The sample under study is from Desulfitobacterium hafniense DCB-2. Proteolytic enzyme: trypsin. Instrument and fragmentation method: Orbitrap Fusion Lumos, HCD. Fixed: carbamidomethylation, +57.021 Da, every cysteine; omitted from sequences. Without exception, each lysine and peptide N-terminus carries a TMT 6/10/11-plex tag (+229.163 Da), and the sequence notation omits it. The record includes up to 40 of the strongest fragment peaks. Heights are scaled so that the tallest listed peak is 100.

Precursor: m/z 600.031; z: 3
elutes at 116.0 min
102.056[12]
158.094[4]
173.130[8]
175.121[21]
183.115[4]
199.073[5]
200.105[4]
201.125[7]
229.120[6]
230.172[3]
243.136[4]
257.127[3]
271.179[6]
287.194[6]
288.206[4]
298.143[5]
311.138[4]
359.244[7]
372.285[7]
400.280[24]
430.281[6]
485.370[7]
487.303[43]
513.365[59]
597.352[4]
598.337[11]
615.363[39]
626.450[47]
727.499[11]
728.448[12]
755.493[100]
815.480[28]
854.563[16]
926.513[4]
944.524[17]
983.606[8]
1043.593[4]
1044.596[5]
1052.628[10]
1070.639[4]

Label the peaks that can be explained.
175.121 y1 +R
288.206 y2 +I
359.244 y3 +A
430.281 y4 +A
487.303 y5 +G
615.363 y6 +Q
728.448 y7 +L
815.480 y8 +S
944.524 y9 +E
1043.593 y10 +V
287.194 b1 +G
400.280 b2 +L
513.365 b3 +L
626.450 b4 +L
755.493 b5 +E
854.563 b6 +V
983.606 b7 +E
1070.639 b8 +S
158.094 y1-NH3
271.179 y2-NH3
598.337 y6-NH3
926.513 y9-H2O
1052.628 b8-H2O
372.285 a2
485.370 a3
727.499 a5
173.130 internal SL-CO
183.115 internal SL-H2O
200.105 internal GAA
201.125 internal SL
229.120 internal EV
243.136 internal LE
257.127 internal QGA
102.056 immonium E
230.172 cleaved tag
1044.596 y10 isotope

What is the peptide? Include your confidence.
GLLLEVESLQGAAIR
Confidence: near certain, 99%

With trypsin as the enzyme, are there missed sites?
No missed sites.

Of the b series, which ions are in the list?
b1, b2, b3, b4, b5, b6, b7 and b8.

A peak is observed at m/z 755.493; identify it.
At m/z 755.493 the ion is b5, which denotes the first 5 residues (GLLLE), charge 1+.